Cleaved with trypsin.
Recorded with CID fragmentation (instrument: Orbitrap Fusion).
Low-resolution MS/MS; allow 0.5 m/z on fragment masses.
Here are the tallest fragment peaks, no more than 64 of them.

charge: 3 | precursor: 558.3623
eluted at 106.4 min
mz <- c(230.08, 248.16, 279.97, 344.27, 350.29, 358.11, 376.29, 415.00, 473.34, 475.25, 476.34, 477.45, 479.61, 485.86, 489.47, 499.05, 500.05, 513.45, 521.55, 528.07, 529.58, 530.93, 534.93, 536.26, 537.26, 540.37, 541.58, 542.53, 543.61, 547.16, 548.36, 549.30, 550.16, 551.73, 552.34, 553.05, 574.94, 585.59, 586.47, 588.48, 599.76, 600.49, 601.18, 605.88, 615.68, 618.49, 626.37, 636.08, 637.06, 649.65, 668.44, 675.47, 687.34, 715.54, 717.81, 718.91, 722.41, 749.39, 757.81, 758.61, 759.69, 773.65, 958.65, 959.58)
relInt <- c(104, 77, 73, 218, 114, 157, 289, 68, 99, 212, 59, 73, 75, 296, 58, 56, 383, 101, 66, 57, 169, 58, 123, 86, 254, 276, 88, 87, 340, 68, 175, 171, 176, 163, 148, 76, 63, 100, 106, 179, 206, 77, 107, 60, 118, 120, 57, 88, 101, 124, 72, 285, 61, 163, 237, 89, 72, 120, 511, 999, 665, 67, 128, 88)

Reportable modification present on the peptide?
Yes. To report: a TMT 6/10/11-plex tag on the N-terminus, a TMT 6/10/11-plex tag on K1 and a TMT 6/10/11-plex tag on K8.

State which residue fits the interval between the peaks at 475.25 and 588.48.
With a residue mass of 113.08, leucine or isoleucine (L/I) matches the gap of 113.23.

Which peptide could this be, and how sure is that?
1. [TMT6plex]-K[TMT6plex]QPWSLVK[TMT6plex], 99%

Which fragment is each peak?
376.29: y1, 475.25: y2, 588.48: y3, 675.47: y4, 958.65: y6, 715.54: b2, 500.05: b4++, 649.65: b7++, 543.61: b5++ or y7++, 552.34: prec-H2O+++, 476.34: y2 iso1, 959.58: y6 iso1